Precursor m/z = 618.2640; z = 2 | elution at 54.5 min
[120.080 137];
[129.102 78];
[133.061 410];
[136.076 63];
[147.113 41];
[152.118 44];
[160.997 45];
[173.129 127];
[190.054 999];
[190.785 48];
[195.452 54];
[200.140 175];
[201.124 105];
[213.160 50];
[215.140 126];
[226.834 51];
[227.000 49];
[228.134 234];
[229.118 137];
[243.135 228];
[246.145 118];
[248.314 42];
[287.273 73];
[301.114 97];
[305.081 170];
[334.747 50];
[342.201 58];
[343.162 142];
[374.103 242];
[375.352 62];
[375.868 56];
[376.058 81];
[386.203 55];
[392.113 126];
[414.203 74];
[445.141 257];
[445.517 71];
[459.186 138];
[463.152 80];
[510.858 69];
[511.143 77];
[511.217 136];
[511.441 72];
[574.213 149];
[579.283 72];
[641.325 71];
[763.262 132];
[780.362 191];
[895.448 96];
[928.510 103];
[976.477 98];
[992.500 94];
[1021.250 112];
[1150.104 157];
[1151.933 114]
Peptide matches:
1. (+42.01)-M(+15.99)DSAGQDINLN, 0.99
Calculated monoisotopic mass: 1234.5136 Da; Mass error: -0.1 ppm; Explained intensity: 45%; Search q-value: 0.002; Protein match: Tumor protein D54 (TPD52L2, O43399); Position in protein: 1-11; Organism: Homo sapiens; Order not fixed by the main ion series: G5-D7, I8-N9
Explained peaks: 133.061 = y1 | 190.054 = b1 | 228.134 = y2-H2O | 229.118 = y2-NH3 | 246.145 = y2 | 301.114 = GQD internal | 305.081 = b2 | 343.162 = y3-NH3 | 374.103 = b3-H2O | 392.113 = b3 | 445.141 = b4-H2O | 463.152 = b4 | 763.262 = b7

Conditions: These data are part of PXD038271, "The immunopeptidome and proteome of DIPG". Species sampled: Homo sapiens. Immunopeptidomics of patient-derived diffuse intrinsic pontine glioma (DIPG) cell lines to find HLA class I-presented peptide targets for immunotherapy. Four HLA-A*02:01-positive cell lines were lysed and HLA complexes captured sequentially, first with the anti-HLA-A2 antibody BB7.2, then with the pan class I antibody W6/32, giving one run per antibody per line. Recorded for this sample: strain: SU-DIPG38; material: cultured cells; health: diffuse intrinsic pontine glioma; medium: tumor stem medium; extract: HLA-A2 peptide pull-down (BB7.2); method: Q Exactive Plus, nanoLC-MS/MS DDA. No protease was used to prepare these peptides.